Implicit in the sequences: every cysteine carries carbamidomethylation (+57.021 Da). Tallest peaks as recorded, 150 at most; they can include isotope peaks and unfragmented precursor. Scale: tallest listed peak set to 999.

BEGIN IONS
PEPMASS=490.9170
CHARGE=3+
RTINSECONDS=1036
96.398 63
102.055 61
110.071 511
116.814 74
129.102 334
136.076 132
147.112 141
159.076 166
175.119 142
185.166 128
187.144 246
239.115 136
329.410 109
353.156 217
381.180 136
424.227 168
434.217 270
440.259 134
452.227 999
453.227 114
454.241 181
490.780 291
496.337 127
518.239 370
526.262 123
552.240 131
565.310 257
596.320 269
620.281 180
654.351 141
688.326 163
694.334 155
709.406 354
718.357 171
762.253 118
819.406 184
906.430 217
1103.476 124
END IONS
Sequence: HTNVLSTSLHM[+15.9949]SK
Probability correct: 0.99
Elemental formula: C61H103N19O21S; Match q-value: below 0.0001; Protein match: Uncharacterized protein (TGME49_235380, S8EZW4); Position in protein: 481-493; Residues whose order the peaks leave open: H1-T2, S8-L9, M11-S12
Ion assignments: 110.071 is Imm-H | 129.102 is y1-H2O | 147.112 is y1 | 239.115 is b2 | 353.156 is b3 | 381.180 is y3 | 424.227 is a4 | 434.217 is b4-H2O | 452.227 is b4 | 453.227 is b4 13C | 454.241 is y4-CH4SO | 518.239 is y4 | 565.310 is b5 | 718.357 is y6 | 819.406 is y7 | 906.430 is y8

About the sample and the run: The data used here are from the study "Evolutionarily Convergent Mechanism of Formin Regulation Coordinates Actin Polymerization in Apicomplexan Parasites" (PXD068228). The sample was sourced from Toxoplasma gondii ME49. Sample details: strain: ME49; extract: in-gel tryptic digest. The proteins had been digested by trypsin. Recorded on Orbitrap Eclipse.